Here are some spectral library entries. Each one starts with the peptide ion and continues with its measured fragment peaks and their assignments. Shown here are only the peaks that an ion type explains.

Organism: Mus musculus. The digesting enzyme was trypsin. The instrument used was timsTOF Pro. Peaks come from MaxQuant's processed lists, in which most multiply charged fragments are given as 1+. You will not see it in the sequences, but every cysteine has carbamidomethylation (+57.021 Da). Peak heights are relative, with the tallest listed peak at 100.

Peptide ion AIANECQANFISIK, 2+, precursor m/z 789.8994
[347.229,5] "y3"
[370.206,2] "b4"
[460.311,1] "y4"
[499.249,2] "b5"
[607.380,3] "y5"
[659.284,2] "b6"
[721.423,4] "y6"
[841.348,2] "b8-NH3"
[920.517,5] "y8"
[1080.548,4] "y9"
[1209.583,1] "y10"
[1232.578,2] "b11"
[1323.635,6] "y11"
[1377.646,5] "y12-NH3"
[1394.671,14] "y12"
[1578.793,100] "p"
Confidence: 0.99

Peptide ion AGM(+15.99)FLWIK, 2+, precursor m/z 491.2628
[260.197,4] "y2"
[276.104,6] "b3"
[423.167,4] "b4"
[446.274,16] "y3"
[459.264,12] "p-CH4SO²⁺"
[459.766,13] "p-CH4SO²⁺+i"
[508.258,6] "a5"
[536.257,10] "b5"
[559.361,8] "y4"
[694.338,9] "a6"
[706.428,96] "y5"
[722.329,18] "b6"
[771.422,3] "b7-CH4SO"
[789.469,3] "y6-CH4SO"
[807.424,3] "a7"
[835.419,7] "b7"
[853.463,51] "y6"
[910.485,16] "y7"
[981.519,100] "p"
Confidence: 0.99

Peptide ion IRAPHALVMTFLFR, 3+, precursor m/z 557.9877
[288.173,2] "b5²⁺"
[380.234,2] "b7²⁺"
[438.286,1] "b4"
[575.341,1] "b5"
[582.342,2] "y4"
[617.831,1] "y10²⁺"
[646.375,4] "b6"
[683.387,7] "y5"
[814.426,17] "y6"
[858.526,7] "b8"
[913.497,10] "y7"
[1026.578,5] "y8"
[1671.952,100] "p"
Confidence: 0.99